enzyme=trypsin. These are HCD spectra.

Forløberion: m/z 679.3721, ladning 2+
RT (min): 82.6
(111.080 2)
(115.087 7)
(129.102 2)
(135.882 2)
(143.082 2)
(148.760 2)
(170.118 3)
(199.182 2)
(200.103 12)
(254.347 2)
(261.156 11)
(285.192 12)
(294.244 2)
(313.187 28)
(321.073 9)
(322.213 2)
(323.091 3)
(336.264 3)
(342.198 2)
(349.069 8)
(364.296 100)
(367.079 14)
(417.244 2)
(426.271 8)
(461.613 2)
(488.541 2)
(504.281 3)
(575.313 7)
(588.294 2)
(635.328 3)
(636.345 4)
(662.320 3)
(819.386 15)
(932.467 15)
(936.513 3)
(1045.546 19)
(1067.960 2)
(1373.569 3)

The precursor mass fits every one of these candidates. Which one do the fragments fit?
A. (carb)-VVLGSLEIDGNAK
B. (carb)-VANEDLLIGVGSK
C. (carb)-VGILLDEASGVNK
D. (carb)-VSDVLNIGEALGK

Answer: C
The b and y ions that match come to 1 for A, 1 for B, 11 for C and 1 for D.

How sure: confident
Ion assignments: 115.087 [a1] | 129.102 [y1-H2O] | 143.082 [b1] | 200.103 [b2] | 261.156 [y2] | 285.192 [a3] | 313.187 [b3] | 417.244 [y4] | 426.271 [b4] | 504.281 [y5] | 575.313 [y6] | 819.386 [y8] | 932.467 [y9] | 1045.546 [y10]